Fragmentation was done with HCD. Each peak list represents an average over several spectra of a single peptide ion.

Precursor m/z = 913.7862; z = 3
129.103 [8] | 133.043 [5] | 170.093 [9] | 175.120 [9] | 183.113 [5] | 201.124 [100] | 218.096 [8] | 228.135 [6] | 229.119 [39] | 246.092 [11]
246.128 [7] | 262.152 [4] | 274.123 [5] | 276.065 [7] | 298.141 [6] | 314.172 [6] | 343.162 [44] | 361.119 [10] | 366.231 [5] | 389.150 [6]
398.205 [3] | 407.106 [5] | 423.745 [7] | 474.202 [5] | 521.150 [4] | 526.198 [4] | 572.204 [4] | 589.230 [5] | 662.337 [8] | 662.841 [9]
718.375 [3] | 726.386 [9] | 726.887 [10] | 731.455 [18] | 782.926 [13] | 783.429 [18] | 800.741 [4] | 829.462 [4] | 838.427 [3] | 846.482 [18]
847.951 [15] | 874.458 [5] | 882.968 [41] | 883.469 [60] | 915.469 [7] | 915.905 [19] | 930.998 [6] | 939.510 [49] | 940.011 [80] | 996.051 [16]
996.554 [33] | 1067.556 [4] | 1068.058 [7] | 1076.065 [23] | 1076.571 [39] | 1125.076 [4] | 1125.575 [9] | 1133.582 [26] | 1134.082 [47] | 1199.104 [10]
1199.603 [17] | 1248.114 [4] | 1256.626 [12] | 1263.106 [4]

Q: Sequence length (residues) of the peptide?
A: Residue count: 23.

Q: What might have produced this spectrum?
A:
#1 DLNMDC(cam)IIAEIKAQYDDIVTRSR | confident

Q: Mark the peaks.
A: 133.04: imm(C(cam)), 175.12: y1, 201.12: a2, 218.10: internal NM-CO, 228.14: internal LN, 229.12: b2, 246.09: internal NM, 246.13: internal C(cam)I-CO, 262.15: y2, 274.12: internal C(cam)I, 276.07: internal DC(cam), 314.17: internal IAE, 343.16: b3, 361.12: internal NMD, 366.23: y6(2+), 389.15: internal DC(cam)I, 407.11: internal MDC(cam), 423.75: y7(2+), 474.20: b4, 521.15: internal NMDC(cam), 572.20: b5-NH3, 589.23: b5, 662.34: y11(2+), 662.84: y11(2+) isotope, 726.39: y12(2+), 726.89: y12(2+) isotope, 731.46: y6, 782.93: y13(2+), 783.43: y13(2+) isotope, 829.46: y7-NH3, 846.48: y7, 874.46: y15-NH3(2+), 882.97: y15(2+), 883.47: y15(2+) isotope, 931.00: y16-NH3(2+), 939.51: y16(2+), 940.01: y16(2+) isotope, 996.05: y17(2+), 996.55: y17(2+) isotope, 1067.56: y18-NH3(2+), 1068.06: y18-NH3(2+) isotope, 1076.07: y18(2+), 1076.57: y18(2+) isotope, 1125.08: y19-NH3(2+), 1125.58: y19-NH3(2+) isotope, 1133.58: y19(2+), 1134.08: y19(2+) isotope, 1199.10: y20(2+), 1199.60: y20(2+) isotope